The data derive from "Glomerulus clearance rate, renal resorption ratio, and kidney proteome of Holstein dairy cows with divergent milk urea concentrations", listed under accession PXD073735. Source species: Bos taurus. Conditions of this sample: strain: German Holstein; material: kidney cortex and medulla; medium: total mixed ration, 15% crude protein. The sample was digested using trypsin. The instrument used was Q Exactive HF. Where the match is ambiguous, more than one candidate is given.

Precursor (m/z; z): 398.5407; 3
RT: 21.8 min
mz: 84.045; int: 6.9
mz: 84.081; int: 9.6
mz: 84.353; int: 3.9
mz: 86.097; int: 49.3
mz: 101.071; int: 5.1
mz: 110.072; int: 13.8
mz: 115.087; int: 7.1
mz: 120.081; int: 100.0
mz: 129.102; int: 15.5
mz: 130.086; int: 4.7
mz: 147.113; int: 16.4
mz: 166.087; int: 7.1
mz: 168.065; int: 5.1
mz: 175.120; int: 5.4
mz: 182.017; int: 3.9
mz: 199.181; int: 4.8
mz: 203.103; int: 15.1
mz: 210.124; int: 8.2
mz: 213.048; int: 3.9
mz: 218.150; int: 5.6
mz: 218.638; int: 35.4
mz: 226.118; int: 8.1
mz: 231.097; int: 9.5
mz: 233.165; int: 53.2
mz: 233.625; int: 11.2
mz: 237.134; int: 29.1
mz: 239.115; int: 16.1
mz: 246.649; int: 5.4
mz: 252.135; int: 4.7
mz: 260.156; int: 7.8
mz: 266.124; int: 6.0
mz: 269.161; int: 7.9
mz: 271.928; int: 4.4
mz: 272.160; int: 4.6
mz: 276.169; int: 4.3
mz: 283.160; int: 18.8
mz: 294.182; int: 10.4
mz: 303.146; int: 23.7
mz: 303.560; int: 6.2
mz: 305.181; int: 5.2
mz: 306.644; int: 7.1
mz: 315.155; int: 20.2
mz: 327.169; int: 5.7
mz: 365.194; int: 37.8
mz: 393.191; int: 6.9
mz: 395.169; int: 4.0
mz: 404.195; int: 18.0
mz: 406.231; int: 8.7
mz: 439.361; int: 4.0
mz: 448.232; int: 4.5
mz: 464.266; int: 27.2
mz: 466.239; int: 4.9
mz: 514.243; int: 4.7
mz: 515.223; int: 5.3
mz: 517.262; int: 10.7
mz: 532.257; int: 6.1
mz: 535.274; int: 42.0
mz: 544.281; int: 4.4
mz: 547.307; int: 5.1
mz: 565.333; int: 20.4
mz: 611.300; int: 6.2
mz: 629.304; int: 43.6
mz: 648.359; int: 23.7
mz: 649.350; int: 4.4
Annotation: 166.087 is y1, 303.146 is y2, 404.195 is y3, 532.257 is y4, 629.304 is y5, 315.155 is y5++, 237.134 is b2, 365.194 is b3, 464.266 is b4, 283.160 is b5++, 514.243 is y4-H2O, 515.223 is y4-NH3, 611.300 is y5-H2O, 306.644 is y5-NH3++, 547.307 is b5-H2O, 226.118 is internal-PQ, 239.115 is internal-TH, 266.124 is internal-HQ, 327.169 is internal-TPQ, 466.239 is internal-HQVT, 84.045 is Q-NH3 immonium, 101.071 is Q immonium, 110.072 is H immonium, 120.081 is F immonium
Leading candidate: VHQVTPQTHF
Confidence: 0.99
Elemental formula: C54H80N16O15; Calculated monoisotopic mass: 1192.5989 Da; Error: +1.1 ppm; Bond coverage: 8 of 9; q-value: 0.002; Protein: PITH domain-containing protein 1 (PITHD1, A5PK88); Protein positions: 200-209; Organism: Bos taurus; Measured neutral mass: 1192.600 Da; Specificity: one end was not made by the enzyme; Order not shown by the fragments: V1-H2